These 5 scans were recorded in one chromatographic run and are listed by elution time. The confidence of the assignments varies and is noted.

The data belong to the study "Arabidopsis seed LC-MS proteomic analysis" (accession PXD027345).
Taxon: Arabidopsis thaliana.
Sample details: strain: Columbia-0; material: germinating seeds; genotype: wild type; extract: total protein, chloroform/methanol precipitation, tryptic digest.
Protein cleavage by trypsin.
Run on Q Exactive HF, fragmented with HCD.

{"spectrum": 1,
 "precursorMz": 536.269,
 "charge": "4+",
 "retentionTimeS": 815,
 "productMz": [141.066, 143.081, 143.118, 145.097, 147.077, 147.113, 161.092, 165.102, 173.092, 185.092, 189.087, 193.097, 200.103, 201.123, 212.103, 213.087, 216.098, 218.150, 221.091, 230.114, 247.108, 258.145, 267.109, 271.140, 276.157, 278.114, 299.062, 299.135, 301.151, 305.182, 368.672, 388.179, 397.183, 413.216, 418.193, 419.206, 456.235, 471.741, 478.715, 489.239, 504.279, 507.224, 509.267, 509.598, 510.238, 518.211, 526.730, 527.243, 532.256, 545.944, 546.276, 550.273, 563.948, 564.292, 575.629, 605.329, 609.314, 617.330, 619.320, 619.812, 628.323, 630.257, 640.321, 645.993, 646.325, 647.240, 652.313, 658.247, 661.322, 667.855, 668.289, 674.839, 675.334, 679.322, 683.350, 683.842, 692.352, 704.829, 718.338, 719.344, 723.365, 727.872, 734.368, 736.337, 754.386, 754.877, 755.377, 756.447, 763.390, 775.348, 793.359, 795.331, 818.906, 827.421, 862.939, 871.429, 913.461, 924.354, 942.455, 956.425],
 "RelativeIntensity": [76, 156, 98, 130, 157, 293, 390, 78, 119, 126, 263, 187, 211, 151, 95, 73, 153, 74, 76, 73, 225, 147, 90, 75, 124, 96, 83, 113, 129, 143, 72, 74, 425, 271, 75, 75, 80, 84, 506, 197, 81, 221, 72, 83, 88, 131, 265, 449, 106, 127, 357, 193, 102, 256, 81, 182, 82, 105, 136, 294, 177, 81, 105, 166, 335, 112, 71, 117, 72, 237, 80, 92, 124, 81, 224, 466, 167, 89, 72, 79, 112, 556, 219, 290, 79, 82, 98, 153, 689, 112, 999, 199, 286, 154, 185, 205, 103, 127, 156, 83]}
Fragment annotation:
m/z 147.11: y1
m/z 161.09: a2
m/z 189.09: b2
m/z 201.12: y2-17
m/z 218.15: y2
m/z 271.14: internal-AQA
m/z 299.14: b3-18
m/z 301.15: internal-QTA
m/z 305.18: y3
m/z 418.19: b4
m/z 471.74: y9^2
m/z 504.28: y5
m/z 509.27: y14^3
m/z 509.60: y14^3 13C
m/z 564.29: y10^2
m/z 575.63: y16^3
m/z 605.33: y6
m/z 609.31: y17^3
m/z 619.32: y11-18^2
m/z 619.81: y11-17^2
m/z 628.32: y11^2
m/z 683.35: y12-18^2
m/z 683.84: y12-17^2
m/z 692.35: y12^2
m/z 727.87: y13^2
m/z 734.37: y7
m/z 754.39: y14-18^2
m/z 754.88: y14-17^2
m/z 755.38: y14-17^2 13C
m/z 763.39: y14^2
m/z 818.91: y15-17^2
m/z 827.42: y15^2
m/z 862.94: y16^2
m/z 871.43: y8
m/z 913.46: y17^2
m/z 942.46: y9
Candidates:
- TSQTAQAAQQK[Carbamidomethyl]AHETAQSAK | probable, 90%

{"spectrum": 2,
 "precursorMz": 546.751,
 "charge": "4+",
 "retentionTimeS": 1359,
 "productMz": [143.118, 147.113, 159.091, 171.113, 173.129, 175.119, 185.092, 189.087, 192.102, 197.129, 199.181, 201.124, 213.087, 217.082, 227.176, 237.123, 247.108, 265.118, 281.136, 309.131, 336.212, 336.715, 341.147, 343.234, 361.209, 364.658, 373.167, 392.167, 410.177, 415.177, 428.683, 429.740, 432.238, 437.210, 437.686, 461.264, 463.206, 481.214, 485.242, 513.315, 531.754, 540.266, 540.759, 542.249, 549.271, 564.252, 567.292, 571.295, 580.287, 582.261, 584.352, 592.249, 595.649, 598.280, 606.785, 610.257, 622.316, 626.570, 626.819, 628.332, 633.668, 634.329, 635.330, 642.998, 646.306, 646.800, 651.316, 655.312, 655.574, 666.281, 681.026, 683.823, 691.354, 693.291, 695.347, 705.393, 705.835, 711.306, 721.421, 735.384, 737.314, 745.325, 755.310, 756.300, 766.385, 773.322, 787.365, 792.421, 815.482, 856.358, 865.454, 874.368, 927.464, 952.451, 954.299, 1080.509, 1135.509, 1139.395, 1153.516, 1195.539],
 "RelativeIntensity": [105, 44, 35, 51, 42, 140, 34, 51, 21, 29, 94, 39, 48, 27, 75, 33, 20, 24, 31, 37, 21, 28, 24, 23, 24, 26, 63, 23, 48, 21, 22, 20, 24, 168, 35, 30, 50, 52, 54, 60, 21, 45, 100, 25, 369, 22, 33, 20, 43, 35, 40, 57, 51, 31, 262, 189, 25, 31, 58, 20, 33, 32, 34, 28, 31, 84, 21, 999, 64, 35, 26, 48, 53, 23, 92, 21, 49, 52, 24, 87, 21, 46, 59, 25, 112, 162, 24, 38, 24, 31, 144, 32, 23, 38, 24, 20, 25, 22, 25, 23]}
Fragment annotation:
m/z 173.13: internal-SL-28
m/z 175.12: y1
m/z 185.09: internal-PD-28
m/z 201.12: internal-SL
m/z 213.09: internal-PD
m/z 237.12: internal-YT-28
m/z 247.11: internal-YT-18
m/z 265.12: internal-YT
m/z 281.14: a4
m/z 309.13: b4
m/z 341.15: internal-PDQ
m/z 392.17: b5-18
m/z 410.18: b5
m/z 428.68: b9-18^2
m/z 437.21: y10^3
m/z 437.69: b9^2
m/z 461.26: y3-17
m/z 463.21: b6-18
m/z 481.21: b6
m/z 485.24: y7^2
m/z 540.27: y8-18^2
m/z 540.76: y8-17^2
m/z 549.27: y8^2
m/z 582.26: a7
m/z 592.25: b7-18
m/z 606.79: y9^2
m/z 610.26: b7
m/z 646.31: y10-18^2
m/z 646.80: y10-17^2
m/z 655.31: y10^2
m/z 705.39: y5-17
m/z 705.84: y11^2
m/z 745.33: a8
m/z 755.31: b8-18
m/z 773.32: b8
m/z 787.37: y12^2
m/z 792.42: y6-17
m/z 856.36: b9-18
m/z 874.37: b9
m/z 952.45: y7-17
m/z 1080.51: y8-17
m/z 1195.54: y9-17
Candidates:
- GGGHTAEYTPDQC[Carbamidomethyl]SLMFRR with an M+1 precursor | secure, 99%

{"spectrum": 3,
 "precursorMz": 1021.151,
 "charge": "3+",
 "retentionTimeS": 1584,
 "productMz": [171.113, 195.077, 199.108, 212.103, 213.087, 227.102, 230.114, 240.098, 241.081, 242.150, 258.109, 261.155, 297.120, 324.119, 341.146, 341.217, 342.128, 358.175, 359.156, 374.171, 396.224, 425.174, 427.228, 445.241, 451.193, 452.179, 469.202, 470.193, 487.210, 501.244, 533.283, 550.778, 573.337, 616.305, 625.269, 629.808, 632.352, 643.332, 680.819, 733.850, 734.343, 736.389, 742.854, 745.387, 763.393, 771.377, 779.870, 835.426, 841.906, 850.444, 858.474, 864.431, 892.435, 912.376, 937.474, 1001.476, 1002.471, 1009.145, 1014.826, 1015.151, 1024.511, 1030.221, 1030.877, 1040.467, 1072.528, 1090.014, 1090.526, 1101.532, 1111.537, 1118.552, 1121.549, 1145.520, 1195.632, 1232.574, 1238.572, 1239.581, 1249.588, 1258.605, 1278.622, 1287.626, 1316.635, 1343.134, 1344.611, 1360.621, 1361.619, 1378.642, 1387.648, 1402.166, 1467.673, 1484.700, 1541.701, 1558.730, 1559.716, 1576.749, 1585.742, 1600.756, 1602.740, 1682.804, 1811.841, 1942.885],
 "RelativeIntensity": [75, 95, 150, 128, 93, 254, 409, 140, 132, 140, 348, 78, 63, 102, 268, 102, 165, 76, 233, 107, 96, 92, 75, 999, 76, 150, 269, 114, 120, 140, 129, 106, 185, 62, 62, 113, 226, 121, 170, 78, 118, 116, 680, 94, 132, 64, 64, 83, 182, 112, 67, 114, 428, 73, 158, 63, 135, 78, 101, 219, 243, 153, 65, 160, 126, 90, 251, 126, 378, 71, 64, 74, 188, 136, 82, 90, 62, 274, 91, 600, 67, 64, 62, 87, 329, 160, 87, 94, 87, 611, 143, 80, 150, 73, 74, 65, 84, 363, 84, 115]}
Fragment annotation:
m/z 171.11: internal-GI
m/z 199.11: internal-PT
m/z 227.10: internal-EP
m/z 230.11: a2
m/z 240.10: b2-18
m/z 241.08: b2-17
m/z 242.15: internal-IQ
m/z 258.11: b2
m/z 261.16: y2
m/z 341.15: b3-18
m/z 342.13: b3-17
m/z 359.16: b3
m/z 374.17: internal-PEF
m/z 396.22: internal-QPGI
m/z 427.23: y4-18
m/z 445.24: y4
m/z 452.18: internal-SSNY
m/z 469.20: b4-18
m/z 470.19: b4-17
m/z 487.21: b4
m/z 501.24: b9-18^2
m/z 533.28: internal-PGIQH
m/z 550.78: b10-18^2
m/z 573.34: y5
m/z 616.31: b11-18^2
m/z 629.81: y11^2
m/z 632.35: internal-PGIQHV
m/z 680.82: b12-18^2
m/z 733.85: y13-18^2
m/z 734.34: y13-17^2
m/z 742.85: y13^2
m/z 779.87: b14-18^2
m/z 841.91: y15^2
m/z 850.44: y7
m/z 864.43: b8-18
m/z 937.47: y8
m/z 1001.48: b9-18
m/z 1002.47: b9-17
m/z 1014.83: p-18^3
m/z 1015.15: p-17^3
m/z 1024.51: y9
m/z 1090.01: y19^2
m/z 1101.53: b10-17
m/z 1111.54: y10
m/z 1118.55: b10
m/z 1145.52: y20-17^2
m/z 1232.57: b11-17
m/z 1249.59: b11
m/z 1258.61: y11
m/z 1278.62: y23-18^2
m/z 1287.63: y23^2
m/z 1343.13: y24-17^2
m/z 1360.62: b12-18
m/z 1361.62: b12-17
m/z 1378.64: b12
m/z 1387.65: y12
m/z 1402.17: y25^2
m/z 1467.67: y13-17
m/z 1484.70: y13
m/z 1558.73: b14-18
m/z 1559.72: b14-17
m/z 1576.75: b14
m/z 1585.74: y14
m/z 1682.80: y15
m/z 1811.84: y16
m/z 1942.89: y17
Candidates:
- QETQPGIQHVMEPTPEFSSSNYKPSNK with an M+1 precursor | secure, 99%

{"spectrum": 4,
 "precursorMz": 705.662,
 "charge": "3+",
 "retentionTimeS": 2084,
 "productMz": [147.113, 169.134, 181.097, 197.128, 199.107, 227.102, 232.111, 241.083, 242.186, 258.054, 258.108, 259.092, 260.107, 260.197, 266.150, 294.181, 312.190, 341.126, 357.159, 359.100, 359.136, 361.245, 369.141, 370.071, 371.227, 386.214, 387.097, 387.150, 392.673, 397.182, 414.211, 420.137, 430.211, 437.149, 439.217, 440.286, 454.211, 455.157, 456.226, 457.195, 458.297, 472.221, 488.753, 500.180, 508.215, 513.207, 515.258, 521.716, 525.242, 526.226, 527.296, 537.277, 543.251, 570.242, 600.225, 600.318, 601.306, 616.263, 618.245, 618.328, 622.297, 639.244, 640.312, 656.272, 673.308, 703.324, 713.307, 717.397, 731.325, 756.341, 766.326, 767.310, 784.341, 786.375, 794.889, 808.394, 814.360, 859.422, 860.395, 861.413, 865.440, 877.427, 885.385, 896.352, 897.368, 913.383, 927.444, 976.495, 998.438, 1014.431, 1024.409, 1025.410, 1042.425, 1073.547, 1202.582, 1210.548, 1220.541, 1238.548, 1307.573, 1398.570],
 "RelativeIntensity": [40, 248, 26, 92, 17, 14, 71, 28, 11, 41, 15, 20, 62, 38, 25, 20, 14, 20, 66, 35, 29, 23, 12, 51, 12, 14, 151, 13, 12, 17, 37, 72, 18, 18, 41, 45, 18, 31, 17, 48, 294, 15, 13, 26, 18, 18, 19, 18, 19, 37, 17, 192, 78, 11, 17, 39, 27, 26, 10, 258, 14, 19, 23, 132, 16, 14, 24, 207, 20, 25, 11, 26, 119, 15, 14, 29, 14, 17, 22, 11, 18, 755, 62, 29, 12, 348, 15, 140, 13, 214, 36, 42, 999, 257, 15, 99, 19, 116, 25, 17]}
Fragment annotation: none made
Candidates: unassigned

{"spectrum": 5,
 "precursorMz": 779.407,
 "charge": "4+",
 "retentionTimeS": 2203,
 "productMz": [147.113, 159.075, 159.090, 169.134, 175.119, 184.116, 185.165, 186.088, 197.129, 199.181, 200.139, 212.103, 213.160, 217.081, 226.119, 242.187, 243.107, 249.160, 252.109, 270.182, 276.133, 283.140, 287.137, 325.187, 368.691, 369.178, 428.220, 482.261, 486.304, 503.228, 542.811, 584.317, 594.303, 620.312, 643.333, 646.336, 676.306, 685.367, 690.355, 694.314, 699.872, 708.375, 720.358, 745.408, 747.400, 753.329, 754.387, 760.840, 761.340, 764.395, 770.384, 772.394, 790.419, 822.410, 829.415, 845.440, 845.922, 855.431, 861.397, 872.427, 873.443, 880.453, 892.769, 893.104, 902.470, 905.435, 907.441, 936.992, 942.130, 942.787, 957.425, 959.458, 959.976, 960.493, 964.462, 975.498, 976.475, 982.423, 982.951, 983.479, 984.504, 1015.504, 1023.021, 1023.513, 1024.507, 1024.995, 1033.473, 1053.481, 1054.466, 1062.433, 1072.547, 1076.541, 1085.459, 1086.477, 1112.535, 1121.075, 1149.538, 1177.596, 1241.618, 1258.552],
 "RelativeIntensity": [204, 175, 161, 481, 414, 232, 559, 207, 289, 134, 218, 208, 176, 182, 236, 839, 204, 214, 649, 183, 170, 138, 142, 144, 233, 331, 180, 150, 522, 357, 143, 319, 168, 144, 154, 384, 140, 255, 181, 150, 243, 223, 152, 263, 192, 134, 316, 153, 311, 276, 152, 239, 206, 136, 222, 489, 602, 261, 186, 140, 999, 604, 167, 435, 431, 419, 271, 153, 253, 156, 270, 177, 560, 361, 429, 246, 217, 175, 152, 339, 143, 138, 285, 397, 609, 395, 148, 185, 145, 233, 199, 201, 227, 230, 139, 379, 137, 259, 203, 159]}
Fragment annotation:
m/z 147.11: y1
m/z 243.11: internal-GQG
m/z 287.14: internal-TGQ
m/z 369.18: internal-PVGD
m/z 428.22: b8-18^2
m/z 482.26: internal-PVGDL
m/z 584.32: b5
m/z 620.31: y5
m/z 646.34: b18^3
m/z 685.37: b6
m/z 754.39: b7-18
m/z 772.39: b7
m/z 790.42: y7
m/z 855.43: b8-18
m/z 873.44: b8
m/z 880.45: y16^2
m/z 936.99: y17^2
m/z 960.49: b18-17^2
m/z 975.50: y9
m/z 1023.02: y19^2
m/z 1072.55: y20^2
m/z 1076.54: y10
m/z 1121.08: y21^2
m/z 1177.60: y11
m/z 1241.62: b12
Candidates:
- RALENTSTPVGDLPEDKLTTGQGLMQVDK with an M+1 precursor | secure, 99%